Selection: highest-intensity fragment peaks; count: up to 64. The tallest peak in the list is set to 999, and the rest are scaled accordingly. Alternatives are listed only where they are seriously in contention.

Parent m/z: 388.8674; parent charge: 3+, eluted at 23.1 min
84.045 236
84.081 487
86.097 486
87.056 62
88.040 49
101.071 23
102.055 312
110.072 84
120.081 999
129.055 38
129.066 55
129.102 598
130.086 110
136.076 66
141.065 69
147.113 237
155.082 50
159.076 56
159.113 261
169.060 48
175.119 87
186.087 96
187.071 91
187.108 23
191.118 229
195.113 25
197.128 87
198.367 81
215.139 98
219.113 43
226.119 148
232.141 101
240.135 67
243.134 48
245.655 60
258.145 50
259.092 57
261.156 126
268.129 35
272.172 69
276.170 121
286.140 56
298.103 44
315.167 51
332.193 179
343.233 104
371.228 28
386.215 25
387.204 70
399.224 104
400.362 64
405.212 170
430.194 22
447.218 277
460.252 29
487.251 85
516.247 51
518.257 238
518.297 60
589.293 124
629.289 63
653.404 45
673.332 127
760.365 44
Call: FKEIEADANK - secure
Mods: none
Molecular formula: C51H81N13O18
Mass error: -1.6 ppm
Share of listed intensity explained: 61%
Bonds covered: 8 of 9
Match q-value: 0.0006
Neutral mass: 1163.580 Da
Order not fixed by the main ion series: F1-K2
Peak labels: 147.11 y1 | 261.16 y2 | 332.19 y3 | 447.22 y4 | 518.26 y5 | 276.17 b2 | 405.21 b3 | 518.30 b4 | 129.10 y1-H2O | 130.09 y1-NH3 | 315.17 y3-NH3 | 430.19 y4-NH3 | 629.29 y6-H2O | 387.20 b3-H2O | 371.23 internal KEI | 84.05 Imm-E-H2O | 84.08 Imm-K-NH3 | 86.10 Imm-L/I | 87.06 Imm-N | 88.04 Imm-D | 102.06 Imm-E | 120.08 Imm-F

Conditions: Derived from Schistosoma mansoni. The proteins were cleaved with trypsin.